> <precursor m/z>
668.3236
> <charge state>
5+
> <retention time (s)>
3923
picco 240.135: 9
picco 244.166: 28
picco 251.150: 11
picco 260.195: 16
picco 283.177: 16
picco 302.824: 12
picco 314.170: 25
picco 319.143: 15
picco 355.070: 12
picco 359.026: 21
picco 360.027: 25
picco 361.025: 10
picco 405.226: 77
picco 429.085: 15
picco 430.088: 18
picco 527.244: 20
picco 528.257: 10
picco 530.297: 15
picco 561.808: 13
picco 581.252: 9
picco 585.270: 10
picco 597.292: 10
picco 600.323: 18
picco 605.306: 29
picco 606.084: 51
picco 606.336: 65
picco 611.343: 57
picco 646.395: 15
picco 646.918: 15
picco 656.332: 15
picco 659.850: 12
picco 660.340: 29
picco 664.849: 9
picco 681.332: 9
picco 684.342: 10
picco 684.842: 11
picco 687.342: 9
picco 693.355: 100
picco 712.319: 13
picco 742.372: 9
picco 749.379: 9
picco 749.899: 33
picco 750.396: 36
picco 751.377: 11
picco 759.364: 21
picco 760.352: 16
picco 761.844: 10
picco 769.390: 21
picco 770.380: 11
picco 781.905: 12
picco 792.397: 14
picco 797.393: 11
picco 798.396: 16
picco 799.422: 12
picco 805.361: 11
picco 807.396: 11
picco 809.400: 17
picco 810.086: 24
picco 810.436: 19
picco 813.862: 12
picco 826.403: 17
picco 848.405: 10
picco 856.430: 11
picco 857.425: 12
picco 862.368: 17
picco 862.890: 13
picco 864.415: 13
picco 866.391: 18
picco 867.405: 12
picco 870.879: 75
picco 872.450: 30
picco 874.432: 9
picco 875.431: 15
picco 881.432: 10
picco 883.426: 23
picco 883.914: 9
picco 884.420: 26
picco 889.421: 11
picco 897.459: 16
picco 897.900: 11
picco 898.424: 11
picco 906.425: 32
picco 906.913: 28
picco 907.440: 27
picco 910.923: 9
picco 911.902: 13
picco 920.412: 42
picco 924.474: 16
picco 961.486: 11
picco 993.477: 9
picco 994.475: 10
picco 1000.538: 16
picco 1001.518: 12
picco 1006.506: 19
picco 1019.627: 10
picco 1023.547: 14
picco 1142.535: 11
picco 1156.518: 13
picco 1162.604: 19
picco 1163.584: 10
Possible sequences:
1. NGFIQSLKDDPSQSANVLGEAQKLNDSQAPK with a calcium ion in place of two protons (+37.947 Da) (unlocalised) | 40%
Fragment ions: 244.166 [y2] | 319.143 [b3] | 530.297 [y5] | 600.323 [y11 2+] | 656.332 [y12-NH3 2+] | 664.849 [y12 2+] | 684.342 [y13-H2O 2+] | 684.842 [y13-NH3 2+] | 693.355 [y13 2+] | 749.899 [y14 2+] | 750.396 [y14 2+ iso1] | 759.364 [y7] | 799.422 [y15 2+] | 813.862 [b15 2+] | 862.368 [b16-NH3 2+] | 870.879 [b16 2+] | 872.450 [y8] | 898.424 [b25 3+] | 911.902 [b17-NH3 2+] | 920.412 [b17 2+] | 1000.538 [y9]

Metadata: Sample from Mus musculus. The study asks which proteins bind ARAF in NRAS-mutated mouse melanoma cells. Endogenous ARAF was immunoprecipitated from ARAF-only cells (BRAF and CRAF double knockout, 5 replicates) and from control cells with shRNA knockdown of ARAF (4 replicates). The immune complexes were compared by label-free quantitative LC-MS/MS. NP40 lysis; anti-ARAF immunoprecipitation with protein-A magnetic beads; on-bead trypsin/LysC digestion; C18 StageTip desalting; nanoLC on a 50 cm C18 column; Q Exactive HF-X, data-dependent top-20 HCD, label-free. Conditions of this sample: strain: NRAS-mutated mouse melanoma cells; material: cultured melanoma cells; medium: HAM F-12 with 10% fetal bovine serum; extract: anti-ARAF immunoprecipitation, on-bead tryptic digest. Proteolytic enzyme: trypsin. Setup: Q Exactive HF-X, HCD.